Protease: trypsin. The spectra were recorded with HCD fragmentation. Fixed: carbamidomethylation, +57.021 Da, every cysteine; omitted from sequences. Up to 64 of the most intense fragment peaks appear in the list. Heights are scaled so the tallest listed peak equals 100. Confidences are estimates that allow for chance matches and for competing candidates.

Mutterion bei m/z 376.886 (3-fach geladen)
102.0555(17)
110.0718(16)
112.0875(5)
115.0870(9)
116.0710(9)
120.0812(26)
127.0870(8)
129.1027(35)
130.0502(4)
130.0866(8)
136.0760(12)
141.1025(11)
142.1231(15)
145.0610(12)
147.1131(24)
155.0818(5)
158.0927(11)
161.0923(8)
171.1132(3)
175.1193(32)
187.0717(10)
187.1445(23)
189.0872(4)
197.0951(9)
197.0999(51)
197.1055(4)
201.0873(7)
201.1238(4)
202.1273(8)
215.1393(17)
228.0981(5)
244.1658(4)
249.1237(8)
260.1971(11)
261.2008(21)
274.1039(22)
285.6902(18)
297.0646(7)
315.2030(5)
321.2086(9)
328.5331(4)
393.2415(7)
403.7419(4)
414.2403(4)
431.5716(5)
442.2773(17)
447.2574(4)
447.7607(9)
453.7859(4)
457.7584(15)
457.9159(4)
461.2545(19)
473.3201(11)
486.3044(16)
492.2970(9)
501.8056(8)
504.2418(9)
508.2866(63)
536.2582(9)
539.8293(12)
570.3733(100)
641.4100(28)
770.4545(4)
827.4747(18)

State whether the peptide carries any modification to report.
No, nothing to report.

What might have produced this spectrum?
LTSGEAPGIRK
Posterior probability: 99%

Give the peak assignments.
102.0555 = imm. E | 112.0875 = imm. R-NH3 | 129.1027 = y1-H2O | 130.0866 = y1-NH3 | 147.1131 = y1 | 187.1445 = a2 | 215.1393 = b2 | 274.1039 = internal SGE | 285.6902 = y5^2+ | 321.2086 = y6^2+ | 414.2403 = y8^2+ | 457.7584 = y9^2+ | 473.3201 = y4 | 570.3733 = y5 | 641.4100 = y6 | 770.4545 = y7 | 827.4747 = y8

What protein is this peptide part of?
Titin (TTN, Q8WZ42), residues 31454 to 31464.

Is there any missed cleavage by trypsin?
Cleavage was missed after R10, for a total of 1.

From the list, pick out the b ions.
b2.

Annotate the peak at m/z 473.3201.
You are looking at y4 at m/z 473.3201, which corresponds to the last 4 residues (GIRK), charge 1+.